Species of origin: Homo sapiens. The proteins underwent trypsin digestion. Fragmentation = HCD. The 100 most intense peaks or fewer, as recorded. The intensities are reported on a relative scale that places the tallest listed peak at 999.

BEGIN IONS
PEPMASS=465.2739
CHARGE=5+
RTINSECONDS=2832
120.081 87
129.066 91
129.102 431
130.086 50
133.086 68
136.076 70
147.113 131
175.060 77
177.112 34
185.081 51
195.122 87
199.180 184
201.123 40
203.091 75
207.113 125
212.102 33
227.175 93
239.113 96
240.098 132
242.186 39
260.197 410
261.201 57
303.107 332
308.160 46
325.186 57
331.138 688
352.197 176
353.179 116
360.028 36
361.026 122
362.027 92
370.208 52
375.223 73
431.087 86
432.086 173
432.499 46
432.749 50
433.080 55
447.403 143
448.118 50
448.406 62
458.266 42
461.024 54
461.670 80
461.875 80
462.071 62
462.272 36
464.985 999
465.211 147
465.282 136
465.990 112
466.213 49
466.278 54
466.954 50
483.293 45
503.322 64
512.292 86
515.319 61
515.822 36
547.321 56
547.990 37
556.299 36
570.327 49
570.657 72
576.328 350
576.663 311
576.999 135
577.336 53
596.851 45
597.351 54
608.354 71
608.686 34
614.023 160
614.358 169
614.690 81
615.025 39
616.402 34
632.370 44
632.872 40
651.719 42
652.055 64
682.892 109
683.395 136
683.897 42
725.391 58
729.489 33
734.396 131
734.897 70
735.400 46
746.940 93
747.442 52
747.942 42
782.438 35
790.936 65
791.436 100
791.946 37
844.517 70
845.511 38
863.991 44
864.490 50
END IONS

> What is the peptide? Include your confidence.
* QQILLSFKTAYGKDLIKDLK [99%]

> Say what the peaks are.
120.081	imm. F
129.102	y1-18
130.086	y1-17
136.076	imm. Y
147.113	y1
239.113	b2-18
240.098	b2-17
242.186	y2-18
260.197	y2
261.201	y2 iso1
352.197	b3-18
353.179	b3-17
370.208	b3
375.223	y3
461.670	parent-18^5
461.875	parent-18^5 iso1
462.071	parent-18^5 iso2
462.272	parent-18^5 iso3
483.293	b4
503.322	y4
515.319	y9^2
515.822	y9^2 iso1
547.321	y14^3
576.328	y15^3
576.663	y15^3 iso1
576.999	y15^3 iso2
577.336	y15^3 iso3
596.851	y10^2
597.351	y10^2 iso1
614.023	y16^3
614.358	y16^3 iso1
614.690	y16^3 iso2
615.025	y16^3 iso3
616.402	y5
632.370	y11^2
632.872	y11^2 iso1
651.719	y17^3
652.055	y17^3 iso1
682.892	y12^2
683.395	y12^2 iso1
683.897	y12^2 iso2
729.489	y6
746.940	y13^2
747.442	y13^2 iso1
747.942	y13^2 iso2
844.517	y7
863.991	y15^2
864.490	y15^2 iso1

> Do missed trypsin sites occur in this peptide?
The enzyme failed to cut after K8, K13 and K17, giving a count of 3.